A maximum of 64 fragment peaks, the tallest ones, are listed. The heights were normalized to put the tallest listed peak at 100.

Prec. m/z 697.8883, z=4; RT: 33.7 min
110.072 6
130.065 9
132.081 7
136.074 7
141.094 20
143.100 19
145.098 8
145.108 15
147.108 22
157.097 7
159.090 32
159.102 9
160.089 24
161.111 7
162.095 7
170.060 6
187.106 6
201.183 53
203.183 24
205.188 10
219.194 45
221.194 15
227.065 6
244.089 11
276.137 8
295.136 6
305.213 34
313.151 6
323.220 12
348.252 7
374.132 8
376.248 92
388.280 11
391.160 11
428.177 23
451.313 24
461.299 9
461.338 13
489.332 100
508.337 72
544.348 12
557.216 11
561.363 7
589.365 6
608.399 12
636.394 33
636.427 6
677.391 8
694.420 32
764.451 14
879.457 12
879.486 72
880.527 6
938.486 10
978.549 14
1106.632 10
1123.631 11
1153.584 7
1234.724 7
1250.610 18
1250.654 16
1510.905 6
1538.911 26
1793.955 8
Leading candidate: [+304.2054]-ALFQDVQK[+304.2054]PSQDEWGK[+304.2054], 99%
Modified residues: an iTRAQ 8-plex tag on the N-terminus, an iTRAQ 8-plex tag on K8 and an iTRAQ 8-plex tag on K16 | Error: -3.0 ppm | Intensity explained: 60% | Bonds covered: 13 of 15 | Observed mass: 2787.524 Da
Assignments: b(2) (489.332), b(1) (376.248), b(5) (879.486), y(2) (508.337), tag ion (305.213), b(3) (636.394), y(3) (694.420), Imm-W (159.090), b(8) (1538.911), y(1) (451.313), int(PSQD) (428.177), y(8) (1250.610), b(6) (978.549), b(4) (764.451), a(2) (461.338), a(3) (608.399), int(FQD) (391.160), int(PSQDE) (557.216), y(5) (938.486), b(7) (1106.632), y(10)-NH3 (1793.955), y(3)-NH3 (677.391), int(QK[+304.2054]) (561.363), a(1) (348.252), y(7) (1153.584), int(PSQ) (313.151), a(8) (1510.905), int(PSQ-H2O) (295.136)

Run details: The sample was taken from Mus musculus. Sample details: material: cultured fibroblast cells; time: 24 h treatment; medium: DMEM with 10% fetal bovine serum; mixed in run: normal NIH-3T3 and Ras-transformed NIH-3T3 cells treated with vehicle (DMSO), geldanamycin, PU-H71 or pochoxime A. The protease used was trypsin. For these measurements the instrument was TripleTOF 5600.